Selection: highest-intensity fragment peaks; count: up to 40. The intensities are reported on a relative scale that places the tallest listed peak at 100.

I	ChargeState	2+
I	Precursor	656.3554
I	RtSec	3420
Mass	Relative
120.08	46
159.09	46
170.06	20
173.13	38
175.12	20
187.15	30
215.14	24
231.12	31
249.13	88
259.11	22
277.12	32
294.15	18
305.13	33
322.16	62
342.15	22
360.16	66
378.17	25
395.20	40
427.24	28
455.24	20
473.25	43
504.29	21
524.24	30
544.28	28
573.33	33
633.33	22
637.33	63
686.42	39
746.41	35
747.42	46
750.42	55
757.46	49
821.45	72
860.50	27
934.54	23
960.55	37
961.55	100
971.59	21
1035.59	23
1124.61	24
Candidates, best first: {"EFTLAILETM(ox)K": 0.99}
Modified residues: oxidation on M10
Elemental formula: C59H98N12O19S
Share of listed intensity explained: 58%
Bonds covered: 8 of 10
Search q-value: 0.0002
Source protein: Anaerobic ribonucleoside-triphosphate reductase (nrdD, A0AAW9K2U6)
Taxon: Carnobacterium maltaromaticum
Residues whose order the peaks leave open: E1-F2, M10-K11
Peak labels: y(2) at 294.15, y(3) at 395.20, y(4) at 524.24, y(5) at 637.33, y(6) at 750.42, y(7) at 821.45, y(8) at 934.54, y(9) at 1035.59, b(2) at 277.12, b(3) at 378.17, y(5)-CH4SO at 573.33, y(6)-CH4SO at 686.42, y(7)-CH4SO at 757.46, y(9)-CH4SO at 971.59, b(2)-H2O at 259.11, b(3)-H2O at 360.16, b(4)-H2O at 473.25, b(5)-H2O at 544.28, a(2) at 249.13, internal TL-CO at 187.15, internal TL at 215.14, immonium F at 120.08

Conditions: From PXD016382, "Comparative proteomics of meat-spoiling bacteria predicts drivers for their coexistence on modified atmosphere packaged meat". Sample details: material: bacterial cells; medium: meat simulation medium; time: exponential growth phase. The protease used was trypsin. Spectra were acquired by HCD fragmentation; the instrument was Q Exactive HF-X.